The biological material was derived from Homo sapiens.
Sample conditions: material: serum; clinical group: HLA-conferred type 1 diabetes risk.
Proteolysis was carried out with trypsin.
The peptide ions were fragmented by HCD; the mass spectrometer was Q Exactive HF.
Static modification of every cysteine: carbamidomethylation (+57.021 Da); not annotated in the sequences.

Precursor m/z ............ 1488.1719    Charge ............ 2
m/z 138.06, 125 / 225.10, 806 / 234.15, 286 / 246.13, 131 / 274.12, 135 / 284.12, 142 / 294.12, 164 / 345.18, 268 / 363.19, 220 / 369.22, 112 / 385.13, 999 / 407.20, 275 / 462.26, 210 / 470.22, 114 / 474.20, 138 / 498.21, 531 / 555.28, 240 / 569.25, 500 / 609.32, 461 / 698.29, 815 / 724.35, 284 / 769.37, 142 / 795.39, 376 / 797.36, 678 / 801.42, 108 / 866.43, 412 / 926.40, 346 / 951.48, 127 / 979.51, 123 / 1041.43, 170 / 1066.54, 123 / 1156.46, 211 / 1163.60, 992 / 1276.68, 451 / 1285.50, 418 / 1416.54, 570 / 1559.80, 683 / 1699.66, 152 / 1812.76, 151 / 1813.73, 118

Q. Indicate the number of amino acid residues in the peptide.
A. The peptide is 27 residues long.

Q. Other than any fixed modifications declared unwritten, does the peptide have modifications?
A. Yes - deamidation on N9.

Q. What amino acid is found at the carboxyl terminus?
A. Lysine [K].

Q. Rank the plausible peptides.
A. SHCIAEVEN[Deamidated]DEMPADLPSLAADFVESK
Conf.: 99%
Next best: n/a

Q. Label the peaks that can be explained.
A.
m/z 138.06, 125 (none) / 225.10, 806 (b2+) / 234.15, 286 (y2+) / 246.13, 131 (internal CI-CO) / 274.12, 135 (internal CI) / 284.12, 142 (internal PAD) / 294.12, 164 (none) / 345.18, 268 (y3-H2O+) / 363.19, 220 (y3+) / 369.22, 112 (internal PSLA) / 385.13, 999 (b3+) / 407.20, 275 (none) / 462.26, 210 (y4+) / 470.22, 114 (a4+) / 474.20, 138 (internal CIAE) / 498.21, 531 (b4+) / 555.28, 240 (internal PSLAAD) / 569.25, 500 (b5+) / 609.32, 461 (y5+) / 698.29, 815 (b6+) / 724.35, 284 (y6+) / 769.37, 142 (a7+) / 795.39, 376 (y7+) / 797.36, 678 (b7+) / 801.42, 108 (none) / 866.43, 412 (y8+) / 926.40, 346 (b8+) / 951.48, 127 (none) / 979.51, 123 (y9+) / 1041.43, 170 (b9+) / 1066.54, 123 (y10+) / 1156.46, 211 (b10+) / 1163.60, 992 (y11+) / 1276.68, 451 (y12+) / 1285.50, 418 (b11+) / 1416.54, 570 (b12+) / 1559.80, 683 (y15+) / 1699.66, 152 (b15+) / 1812.76, 151 (none) / 1813.73, 118 (none)

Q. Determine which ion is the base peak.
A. Ion b3+ is the peak at m/z 385.13: the first 3 residues (SHC), charge 1+.

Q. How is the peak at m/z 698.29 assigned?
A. The annotation at m/z 698.29 is b6+, which stands for the first 6 residues (SHCIAE), charge 1+.

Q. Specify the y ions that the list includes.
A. y2, y3, y4, y5, y6, y7, y8, y9, y10, y11, y12 and y15.